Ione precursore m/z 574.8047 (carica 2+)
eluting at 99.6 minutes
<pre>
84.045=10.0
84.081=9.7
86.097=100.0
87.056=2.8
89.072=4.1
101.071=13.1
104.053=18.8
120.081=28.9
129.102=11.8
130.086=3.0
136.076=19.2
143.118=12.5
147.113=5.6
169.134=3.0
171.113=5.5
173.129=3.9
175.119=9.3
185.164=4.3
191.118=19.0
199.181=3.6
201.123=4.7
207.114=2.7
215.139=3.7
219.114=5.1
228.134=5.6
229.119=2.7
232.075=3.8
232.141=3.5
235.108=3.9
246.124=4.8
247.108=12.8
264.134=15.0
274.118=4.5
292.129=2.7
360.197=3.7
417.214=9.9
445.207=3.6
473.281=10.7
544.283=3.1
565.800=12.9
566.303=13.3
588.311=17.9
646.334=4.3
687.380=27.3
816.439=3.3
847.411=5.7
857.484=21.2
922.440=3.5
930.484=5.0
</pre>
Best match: QYGIVDLQGR, 0.99
Error: -3.2 ppm
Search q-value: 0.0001
Protein: Uncharacterized protein (THAPSDRAFT_8031, B8C875)
Neutral mass: 1147.595 Da
Annotation:
175.119  y1
232.141  y2
360.197  y3
473.281  y4
588.311  y5
687.380  y6
857.484  y8
292.129  b2
274.118  b2-H2O
445.207  b4-NH3
101.071  a1
264.134  a2
565.800  parent-H2O^2
143.118  internal-GI-CO
171.113  internal-GI
201.123  internal-DL-CO
229.119  internal-DL
84.045  imm(Q-NH3)
86.097  imm(L/I)
136.076  imm(Y)
566.303  parent-H2O^2 13C

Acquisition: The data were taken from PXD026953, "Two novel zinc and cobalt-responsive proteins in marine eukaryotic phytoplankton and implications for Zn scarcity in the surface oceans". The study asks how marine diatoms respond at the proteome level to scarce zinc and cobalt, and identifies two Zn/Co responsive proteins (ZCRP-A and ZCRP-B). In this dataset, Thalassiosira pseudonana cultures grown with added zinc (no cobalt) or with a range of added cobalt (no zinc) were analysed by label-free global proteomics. Log-phase biomass pooled from duplicate cultures; SDS/HEPES lysis, DTT/iodoacetamide, magnetic bead (SP3-like) cleanup, overnight trypsin digestion; reverse-phase LC-MS/MS on a Q Exactive, technical triplicate injections, spectral counting. Recorded for this sample: organism: Thalassiosira pseudonana; strain: CCMP1335; material: whole cells; treatment: zinc added (no cobalt); time: log phase; medium: EDTA-buffered trace metal seawater medium. Digestion enzyme: trypsin. The experiment used Q Exactive as its mass spectrometer.